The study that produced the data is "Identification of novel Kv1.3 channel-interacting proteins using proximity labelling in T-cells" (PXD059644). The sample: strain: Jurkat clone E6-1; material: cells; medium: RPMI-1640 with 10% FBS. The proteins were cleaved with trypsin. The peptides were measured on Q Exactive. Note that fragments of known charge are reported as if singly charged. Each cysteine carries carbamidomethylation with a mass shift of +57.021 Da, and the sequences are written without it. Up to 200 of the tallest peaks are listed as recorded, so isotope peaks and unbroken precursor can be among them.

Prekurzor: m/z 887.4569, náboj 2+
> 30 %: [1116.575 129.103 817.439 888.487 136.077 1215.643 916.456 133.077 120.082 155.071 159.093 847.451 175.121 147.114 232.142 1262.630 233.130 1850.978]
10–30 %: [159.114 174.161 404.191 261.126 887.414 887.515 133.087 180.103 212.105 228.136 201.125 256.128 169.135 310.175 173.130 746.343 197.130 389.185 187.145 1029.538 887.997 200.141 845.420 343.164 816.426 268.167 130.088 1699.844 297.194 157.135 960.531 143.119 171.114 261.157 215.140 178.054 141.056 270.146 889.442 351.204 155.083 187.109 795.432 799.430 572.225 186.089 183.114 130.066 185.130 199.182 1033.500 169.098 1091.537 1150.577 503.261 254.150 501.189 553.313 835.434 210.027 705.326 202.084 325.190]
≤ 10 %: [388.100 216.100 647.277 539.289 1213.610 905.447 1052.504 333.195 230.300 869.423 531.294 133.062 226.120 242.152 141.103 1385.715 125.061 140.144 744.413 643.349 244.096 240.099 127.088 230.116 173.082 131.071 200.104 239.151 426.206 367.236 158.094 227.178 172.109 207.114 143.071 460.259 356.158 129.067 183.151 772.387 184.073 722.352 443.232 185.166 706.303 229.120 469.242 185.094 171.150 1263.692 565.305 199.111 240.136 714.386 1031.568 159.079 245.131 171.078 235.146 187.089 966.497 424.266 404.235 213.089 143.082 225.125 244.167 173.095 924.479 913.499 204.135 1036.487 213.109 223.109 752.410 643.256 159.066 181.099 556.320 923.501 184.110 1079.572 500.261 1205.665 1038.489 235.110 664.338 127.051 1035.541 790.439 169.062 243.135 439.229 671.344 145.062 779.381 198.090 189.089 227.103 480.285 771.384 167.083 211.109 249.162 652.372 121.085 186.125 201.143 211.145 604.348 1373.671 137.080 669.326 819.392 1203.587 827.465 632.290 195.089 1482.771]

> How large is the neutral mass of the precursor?
That works out to 1772.899 Da: (m/z − 1.00728) × 2.

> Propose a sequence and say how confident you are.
{"AYGPGLVSIAVVQDGDGR": "secure"}

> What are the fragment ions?
175.121 = y1 +R | 232.142 = y2 +G | 404.191 = y4 +GD | 647.277 = y6 +QD | 746.343 = y7 +V | 845.420 = y8 +V | 916.456 = y9 +A | 1029.538 = y10 +I | 1116.575 = y11 +S | 1215.643 = y12 +V | 235.110 = b2 +AY | 389.185 = b4 +GP | 158.094 = y1-NH3 | 207.114 = a2 | 212.105 = int(GPG) | 268.167 = int(PGL) | 325.190 = int(GPGL) | 343.164 = int(VQD) | 367.236 = int(PGLV) | 136.077 = Imm-Y | 137.080 = Imm-Y isotope | 213.109 = int(GPG) isotope

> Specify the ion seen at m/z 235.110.
Ion b2 is the peak at m/z 235.110: the first 2 residues (AY), charge 1+.

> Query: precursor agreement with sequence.
Referenced to the computed m/z of 887.4601, the error is -3.6 ppm.